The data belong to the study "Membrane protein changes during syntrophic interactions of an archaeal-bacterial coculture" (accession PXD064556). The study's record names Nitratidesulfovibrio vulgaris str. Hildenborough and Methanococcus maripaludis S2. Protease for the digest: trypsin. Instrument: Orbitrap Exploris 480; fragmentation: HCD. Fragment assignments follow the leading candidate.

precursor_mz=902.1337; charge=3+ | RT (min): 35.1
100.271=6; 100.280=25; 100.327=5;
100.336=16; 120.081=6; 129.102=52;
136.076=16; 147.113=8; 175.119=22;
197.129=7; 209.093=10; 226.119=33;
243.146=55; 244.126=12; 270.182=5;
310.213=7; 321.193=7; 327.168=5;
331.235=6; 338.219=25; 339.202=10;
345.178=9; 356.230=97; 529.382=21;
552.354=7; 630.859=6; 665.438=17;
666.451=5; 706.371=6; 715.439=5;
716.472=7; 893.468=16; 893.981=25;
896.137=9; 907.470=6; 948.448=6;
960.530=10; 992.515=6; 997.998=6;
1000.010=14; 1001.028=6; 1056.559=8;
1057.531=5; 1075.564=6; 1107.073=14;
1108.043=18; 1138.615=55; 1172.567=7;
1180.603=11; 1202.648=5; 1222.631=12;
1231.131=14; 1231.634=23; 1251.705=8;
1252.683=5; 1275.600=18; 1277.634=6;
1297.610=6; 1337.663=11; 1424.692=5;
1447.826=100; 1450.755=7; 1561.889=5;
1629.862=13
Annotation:
147.113 → y1
331.235 → y3
716.472 → y7
960.530 → y9
1075.564 → y10
1222.631 → y11
1337.663 → y12
1450.755 → y13
1000.010 → y18(2+)
1056.559 → y19(2+)
1107.073 → y20(2+)
1180.603 → y21(2+)
1231.131 → y22(2+)
244.126 → b2
345.178 → b3
706.371 → b6
129.102 → y1-H2O
226.119 → b2-H2O
327.168 → b3-H2O
896.137 → precursor-H2O(3+)
120.081 → imm(F)
136.076 → imm(Y)
1231.634 → y22(2+) 13C
Candidate: DKTFTIADYAKLDFDEDSGKIALK, 99%
Formula: C122H190N28O41
Calculated mass: 2703.3643 Da
Error: +5.5 ppm
Explained intensity: 30%
Bonds covered: 13 of 23
Measured neutral mass: 2703.379 Da
Probable second peptide in the scan: NKIPVIPYYGGILEVK (2+), giving b2 243.146, b3 356.230, b5 552.354, b6 665.438, y7 715.439, y10 1138.615, y11 1251.705, y13 1447.826